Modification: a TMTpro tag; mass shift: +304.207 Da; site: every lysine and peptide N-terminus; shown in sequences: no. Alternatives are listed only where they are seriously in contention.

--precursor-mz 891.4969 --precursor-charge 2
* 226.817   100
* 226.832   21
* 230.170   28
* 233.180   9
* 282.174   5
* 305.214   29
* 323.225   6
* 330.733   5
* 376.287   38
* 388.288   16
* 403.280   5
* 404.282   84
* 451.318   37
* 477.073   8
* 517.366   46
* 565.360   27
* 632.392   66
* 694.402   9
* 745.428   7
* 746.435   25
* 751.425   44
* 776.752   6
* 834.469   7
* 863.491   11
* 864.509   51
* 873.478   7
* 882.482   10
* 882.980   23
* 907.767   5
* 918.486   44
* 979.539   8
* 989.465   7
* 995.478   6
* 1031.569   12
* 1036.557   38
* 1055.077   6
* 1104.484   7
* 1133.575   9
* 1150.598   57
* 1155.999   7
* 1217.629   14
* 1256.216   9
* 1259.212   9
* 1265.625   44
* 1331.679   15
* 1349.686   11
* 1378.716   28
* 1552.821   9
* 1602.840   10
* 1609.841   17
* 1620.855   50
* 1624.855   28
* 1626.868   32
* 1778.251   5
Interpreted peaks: 451.318 y1 +K, 565.360 y2 +N, 694.402 y3 +E, 751.425 y4 +G, 864.509 y5 +L, 979.539 y6 +D, 1036.557 y7 +G, 1150.598 y8 +N, 1265.625 y9 +N(deam), 1378.716 y10 +L, 404.282 b1 +V, 517.366 b2 +L, 632.392 b3 +N(deam), 746.435 b4 +N, 918.486 b6 +GD, 1031.569 b7 +L, 1217.629 b9 +GE, 1331.679 b10 +N, 1133.575 y8-NH3, 376.287 a1, 882.482 p-H2O++, 882.980 p-NH3++, 305.214 intact tag
What it could be:
- VLN(deam)NGDLGENK (0.99)
Mods: deamidation on N3
Elemental formula: C64[13C]14H130N16[15N]4O26
Theoretical neutral mass: 1780.9816 Da
Precursor error: -1.3 ppm
Matched intensity: 62%
Backbone bonds with an ion: 10 of 10
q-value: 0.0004
Order not fixed by the main ion series: none

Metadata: Digest: trypsin. Spectra from Orbitrap Fusion Lumos.